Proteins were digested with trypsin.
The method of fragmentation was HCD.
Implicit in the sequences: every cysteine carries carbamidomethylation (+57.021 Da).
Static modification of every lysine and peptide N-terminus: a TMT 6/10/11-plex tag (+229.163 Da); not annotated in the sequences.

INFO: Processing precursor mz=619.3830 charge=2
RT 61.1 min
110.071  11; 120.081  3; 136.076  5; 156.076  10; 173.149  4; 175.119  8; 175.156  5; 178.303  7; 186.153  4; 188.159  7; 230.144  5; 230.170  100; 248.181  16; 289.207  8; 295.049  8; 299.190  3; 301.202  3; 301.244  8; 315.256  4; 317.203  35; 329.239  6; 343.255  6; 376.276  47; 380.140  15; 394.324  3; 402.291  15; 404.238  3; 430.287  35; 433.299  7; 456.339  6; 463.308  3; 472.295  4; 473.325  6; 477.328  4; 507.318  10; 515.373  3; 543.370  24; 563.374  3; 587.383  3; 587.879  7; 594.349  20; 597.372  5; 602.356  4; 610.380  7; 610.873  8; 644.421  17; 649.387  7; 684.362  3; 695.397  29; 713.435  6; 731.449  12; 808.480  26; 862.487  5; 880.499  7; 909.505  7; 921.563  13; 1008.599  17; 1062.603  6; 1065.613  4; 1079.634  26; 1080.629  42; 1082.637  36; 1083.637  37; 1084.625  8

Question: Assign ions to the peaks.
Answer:
376.276 → y1 +K
507.318 → y2 +M
594.349 → y3 +S
695.397 → y4 +T
808.480 → y5 +L
921.563 → y6 +I
317.203 → b1 +S
430.287 → b2 +I
543.370 → b3 +L
644.421 → b4 +T
731.449 → b5 +S
862.487 → b6 +M
713.435 → b5-H2O
289.207 → a1
402.291 → a2
515.373 → a3
610.380 → parent-H2O^2
610.873 → parent-NH3^2
230.170 → intact tag

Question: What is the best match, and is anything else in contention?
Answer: SILTSMK (confidence 99%)

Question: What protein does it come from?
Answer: Tryptophan--tRNA ligase, mitochondrial (WARS2, Q9UGM6, Homo sapiens), residues 209 to 215; number of other genes with the same peptide: 1.